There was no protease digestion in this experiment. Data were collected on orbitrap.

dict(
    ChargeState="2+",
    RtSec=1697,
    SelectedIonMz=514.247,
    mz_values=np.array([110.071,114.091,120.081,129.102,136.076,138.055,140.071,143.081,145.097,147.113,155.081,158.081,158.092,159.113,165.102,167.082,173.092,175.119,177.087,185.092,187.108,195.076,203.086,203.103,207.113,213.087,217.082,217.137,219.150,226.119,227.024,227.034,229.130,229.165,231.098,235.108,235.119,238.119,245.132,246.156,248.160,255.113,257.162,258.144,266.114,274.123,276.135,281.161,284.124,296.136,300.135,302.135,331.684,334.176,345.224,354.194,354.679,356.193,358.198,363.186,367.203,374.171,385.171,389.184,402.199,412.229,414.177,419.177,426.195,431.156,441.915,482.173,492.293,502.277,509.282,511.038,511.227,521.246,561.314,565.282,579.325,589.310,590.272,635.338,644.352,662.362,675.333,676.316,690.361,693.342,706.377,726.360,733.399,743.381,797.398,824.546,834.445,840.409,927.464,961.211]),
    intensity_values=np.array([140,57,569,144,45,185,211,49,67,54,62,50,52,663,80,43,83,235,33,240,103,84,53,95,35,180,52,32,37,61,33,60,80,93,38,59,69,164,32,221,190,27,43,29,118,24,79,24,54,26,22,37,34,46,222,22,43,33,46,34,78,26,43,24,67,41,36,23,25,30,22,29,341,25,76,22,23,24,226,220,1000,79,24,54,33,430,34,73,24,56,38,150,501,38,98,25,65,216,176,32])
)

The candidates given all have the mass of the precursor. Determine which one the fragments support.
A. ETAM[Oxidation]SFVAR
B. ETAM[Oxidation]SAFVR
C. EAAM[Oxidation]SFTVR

A, that is, ETAM[Oxidation]SFVAR. Per candidate, the matched b and y ions number 9 for A, 7 for B and 1 for C.

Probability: 0.99
Ion assignments: 579.325 (y(5)), 120.081 (imm. F), 733.399 (y(7)-CH4SO), 662.362 (y(6)-CH4SO), 492.293 (y(4)), 175.119 (y(1)), 561.314 (y(5)-H2O), 345.224 (y(3)), 246.156 (y(2)), 213.087 (b(2)-H2O), 726.360 (y(6)), 797.398 (y(7)), 203.103 (a(2)), 229.130 (y(2)-NH3), 834.445 (y(8)-CH4SO), 284.124 (b(3)-H2O), 158.092 (y(1)-NH3), 334.176 (SFV internal), 354.679 (y(6)-H2O^2), 385.171 (b(4)-CH4SO), 231.098 (b(2)), 302.135 (b(3)), 431.156 (b(4)-H2O), 281.161 (y(5)-H2O^2)